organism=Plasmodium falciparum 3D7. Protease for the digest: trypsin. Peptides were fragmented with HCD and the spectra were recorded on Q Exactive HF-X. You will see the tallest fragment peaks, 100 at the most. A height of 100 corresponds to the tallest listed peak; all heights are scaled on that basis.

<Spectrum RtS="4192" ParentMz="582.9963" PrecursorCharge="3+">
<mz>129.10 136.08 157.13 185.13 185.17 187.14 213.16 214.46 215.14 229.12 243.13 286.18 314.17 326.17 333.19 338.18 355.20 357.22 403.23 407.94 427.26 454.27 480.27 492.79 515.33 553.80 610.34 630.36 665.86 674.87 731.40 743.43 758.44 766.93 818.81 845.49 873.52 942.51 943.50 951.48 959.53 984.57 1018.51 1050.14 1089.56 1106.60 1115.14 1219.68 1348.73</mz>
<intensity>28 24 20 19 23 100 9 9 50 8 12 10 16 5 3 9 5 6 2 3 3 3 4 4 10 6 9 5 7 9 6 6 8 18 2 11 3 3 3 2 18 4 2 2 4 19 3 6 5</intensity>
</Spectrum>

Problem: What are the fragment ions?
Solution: y4 (515.33), y5 +D (630.36), y6 +K (758.44), y7 +S (845.49), y8 +N (959.53), y8 2+ (480.27), y9 +F (1106.60), y9 2+ (553.80), y10 +L (1219.68), y10 2+ (610.34), y11 +E (1348.73), y11 2+ (674.87), y12 2+ +I (731.40), y13 2+ +A (766.93), b2 +TL (215.14), b3 +A (286.18), y8-NH3 (942.51), y9-NH3 (1089.56), y11-H2O 2+ (665.86), a2 (187.14), internal-LA-CO (157.13), internal-LA (185.13), internal-IE (243.13), internal-AIE (314.17), internal-LAIE (427.26)

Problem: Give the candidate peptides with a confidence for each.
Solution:
#1 TLAIELFNSKDNLIR: secure, 99%

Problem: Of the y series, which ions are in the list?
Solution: y4, y5, y6, y7, y8, y9, y10, y11, y12 and y13.

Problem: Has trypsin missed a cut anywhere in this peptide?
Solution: 1, after K10.